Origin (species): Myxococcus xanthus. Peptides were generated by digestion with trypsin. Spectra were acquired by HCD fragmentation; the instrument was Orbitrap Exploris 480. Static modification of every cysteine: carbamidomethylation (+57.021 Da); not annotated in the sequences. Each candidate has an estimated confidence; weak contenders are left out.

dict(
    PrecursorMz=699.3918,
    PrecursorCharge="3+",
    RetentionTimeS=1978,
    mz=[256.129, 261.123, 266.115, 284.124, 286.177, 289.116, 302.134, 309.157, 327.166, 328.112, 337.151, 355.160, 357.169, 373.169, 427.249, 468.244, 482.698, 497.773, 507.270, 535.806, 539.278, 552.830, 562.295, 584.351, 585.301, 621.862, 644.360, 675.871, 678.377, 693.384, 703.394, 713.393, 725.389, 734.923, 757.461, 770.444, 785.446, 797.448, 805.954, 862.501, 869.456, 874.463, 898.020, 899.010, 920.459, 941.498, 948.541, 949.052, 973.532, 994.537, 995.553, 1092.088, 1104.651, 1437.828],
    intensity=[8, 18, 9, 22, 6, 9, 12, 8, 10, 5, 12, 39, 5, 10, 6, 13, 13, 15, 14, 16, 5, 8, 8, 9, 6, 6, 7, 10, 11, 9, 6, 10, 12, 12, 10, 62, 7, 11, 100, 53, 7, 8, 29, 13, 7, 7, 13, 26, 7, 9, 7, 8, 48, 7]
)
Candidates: {"EATALAALNHPHIIQIIDR": "99%"}
Matched intensity: 59%
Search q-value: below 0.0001
Precursor neutral mass: 2095.154 Da
Order taken from the database: E1-A2, N9-H10, P11-I13, I14-R19
Peak assignments: b3-H2O = 284.124 | internal TAL = 286.177 | b3 = 302.134 | b4-H2O = 355.160 | b4 = 373.169 | b5-H2O = 468.244 | b6-H2O = 539.278 | y9^2 = 552.830 | y11^2 = 678.377 | precursor-H2O^3 = 693.384 | y12^2 = 734.923 | y6 = 757.461 | y13^2 = 770.444 | y14-NH3^2 = 797.448 | y14^2 = 805.954 | y15^2 = 862.501 | y16^2 = 898.020 | y17^2 = 948.541 | y9 = 1104.651